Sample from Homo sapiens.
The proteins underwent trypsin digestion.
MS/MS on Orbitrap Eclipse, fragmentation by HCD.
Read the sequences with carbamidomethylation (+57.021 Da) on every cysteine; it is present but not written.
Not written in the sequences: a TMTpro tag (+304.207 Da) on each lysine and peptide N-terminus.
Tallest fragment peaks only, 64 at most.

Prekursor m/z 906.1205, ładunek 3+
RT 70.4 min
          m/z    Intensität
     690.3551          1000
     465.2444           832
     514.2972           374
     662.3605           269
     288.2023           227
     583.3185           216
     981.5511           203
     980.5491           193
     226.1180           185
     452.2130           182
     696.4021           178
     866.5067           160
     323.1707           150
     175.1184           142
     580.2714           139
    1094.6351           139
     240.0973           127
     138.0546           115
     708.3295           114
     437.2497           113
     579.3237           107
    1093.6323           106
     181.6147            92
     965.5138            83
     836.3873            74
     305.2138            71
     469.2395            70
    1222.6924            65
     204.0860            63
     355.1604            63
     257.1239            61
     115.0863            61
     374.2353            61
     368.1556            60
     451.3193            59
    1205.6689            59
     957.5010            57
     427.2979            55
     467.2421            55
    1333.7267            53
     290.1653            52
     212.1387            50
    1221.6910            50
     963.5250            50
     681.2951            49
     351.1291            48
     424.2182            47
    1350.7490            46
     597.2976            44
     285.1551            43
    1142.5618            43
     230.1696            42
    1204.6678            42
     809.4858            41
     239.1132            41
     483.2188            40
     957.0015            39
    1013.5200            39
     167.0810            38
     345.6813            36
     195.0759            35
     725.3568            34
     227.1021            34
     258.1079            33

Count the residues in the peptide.
20 residues.

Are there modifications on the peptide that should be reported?
Yes, this peptide has phosphorylation on S16.

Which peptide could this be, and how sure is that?
1. CPQPPQEQQQLNGLIS(+79.97)PELR - 0.99

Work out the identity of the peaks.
{"y1+": 175.1184, "int(PQ)": 226.1180, "int(PE)": 227.1021, "int(QE-H2O)": 240.0973, "int(QQ)": 257.1239, "int(QE)": 258.1079, "int(LNG)": 285.1551, "y2+": 288.2023, "tag ion": 305.2138, "int(PQP)": 323.1707, "int(PQE)": 355.1604, "a1+": 437.2497, "int(PPQE)": 452.2130, "b1+": 465.2444, "int(PQEQ)": 483.2188, "y4+": 514.2972, "int(PPQEQ)": 580.2714, "y5-H3PO4+": 583.3185, "a3+": 662.3605, "y5+": 681.2951, "b3+": 690.3551, "y6-H3PO4+": 696.4021, "int(PPQEQQ)": 708.3295, "y7-H3PO4+": 809.4858, "y8-H3PO4+": 866.5067, "y9-H3PO4+": 980.5491, "y9-H3PO4+ M+1": 981.5511, "y10-H3PO4+": 1093.6323, "y10-H3PO4+ M+1": 1094.6351, "y11-H3PO4+": 1221.6910, "y11-H3PO4+ M+1": 1222.6924}

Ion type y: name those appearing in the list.
y1, y2, y4 and y5.

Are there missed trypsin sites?
Missed cleavages: none.

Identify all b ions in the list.
b1 and b3.

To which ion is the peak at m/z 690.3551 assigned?
m/z 690.3551 = b3+; the first 3 residues (CPQ), charge 1+.